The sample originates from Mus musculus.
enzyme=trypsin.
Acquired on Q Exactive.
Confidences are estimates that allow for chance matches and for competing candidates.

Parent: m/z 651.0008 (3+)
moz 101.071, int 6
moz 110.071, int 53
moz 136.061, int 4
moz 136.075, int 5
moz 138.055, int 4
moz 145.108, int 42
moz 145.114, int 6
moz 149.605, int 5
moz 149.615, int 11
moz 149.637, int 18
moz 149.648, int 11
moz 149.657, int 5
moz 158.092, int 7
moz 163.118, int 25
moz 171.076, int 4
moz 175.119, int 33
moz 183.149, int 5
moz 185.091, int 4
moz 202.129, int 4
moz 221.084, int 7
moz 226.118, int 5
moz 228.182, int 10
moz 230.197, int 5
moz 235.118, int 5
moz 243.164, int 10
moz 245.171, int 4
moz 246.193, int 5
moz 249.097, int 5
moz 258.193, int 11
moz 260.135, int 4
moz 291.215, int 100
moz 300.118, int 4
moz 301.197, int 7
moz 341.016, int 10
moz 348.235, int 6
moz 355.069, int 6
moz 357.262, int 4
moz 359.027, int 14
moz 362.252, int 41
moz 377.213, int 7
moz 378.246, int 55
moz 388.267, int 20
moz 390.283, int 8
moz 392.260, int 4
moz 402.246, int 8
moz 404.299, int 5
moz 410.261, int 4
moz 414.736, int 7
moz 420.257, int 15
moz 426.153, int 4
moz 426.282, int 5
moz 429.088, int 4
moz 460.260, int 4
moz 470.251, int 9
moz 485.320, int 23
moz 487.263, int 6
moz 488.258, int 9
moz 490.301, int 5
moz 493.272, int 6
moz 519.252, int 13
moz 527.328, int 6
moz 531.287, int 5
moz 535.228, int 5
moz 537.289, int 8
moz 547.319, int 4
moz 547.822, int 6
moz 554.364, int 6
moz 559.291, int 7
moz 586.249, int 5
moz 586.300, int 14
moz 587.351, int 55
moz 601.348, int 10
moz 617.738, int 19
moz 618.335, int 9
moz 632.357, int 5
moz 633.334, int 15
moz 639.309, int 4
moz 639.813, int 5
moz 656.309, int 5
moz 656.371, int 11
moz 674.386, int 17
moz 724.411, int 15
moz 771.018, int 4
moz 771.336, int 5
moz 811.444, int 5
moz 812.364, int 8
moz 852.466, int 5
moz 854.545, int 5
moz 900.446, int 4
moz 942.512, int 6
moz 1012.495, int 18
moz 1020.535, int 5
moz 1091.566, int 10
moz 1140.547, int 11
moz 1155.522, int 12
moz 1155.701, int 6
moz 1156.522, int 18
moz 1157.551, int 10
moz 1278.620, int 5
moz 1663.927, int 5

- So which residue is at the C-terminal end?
  That is arginine (R).

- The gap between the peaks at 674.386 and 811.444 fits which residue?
  The observed gap, 137.058, agrees with the residue mass of histidine (H), 137.059.

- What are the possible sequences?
  [iTRAQ4plex]-LVSTEHQC[Carbamidomethyl]QHPLTTR (0.99)

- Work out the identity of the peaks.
  175.119 → y1 +R
377.213 → y3 +TT
490.301 → y4 +L
587.351 → y5 +P
724.411 → y6 +H
852.466 → y7 +Q
1012.495 → y8 +C[Carbamidomethyl]
1140.547 → y9 +Q
639.309 → y10++ +H
258.193 → b1 +[iTRAQ4plex]-L
357.262 → b2 +V
674.386 → b5 +STE
811.444 → b6 +H
470.251 → b7++ +Q
158.092 → y1-NH3
426.282 → b3-H2O
527.328 → b4-H2O
656.371 → b5-H2O
230.197 → a1
426.153 → int(HQC[Carbamidomethyl])
101.071 → immonium Q
110.071 → immonium H
145.108 → intact tag
639.813 → y10++ iso1

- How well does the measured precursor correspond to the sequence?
  A theoretical m/z of 651.0027 puts the error at -2.9 ppm.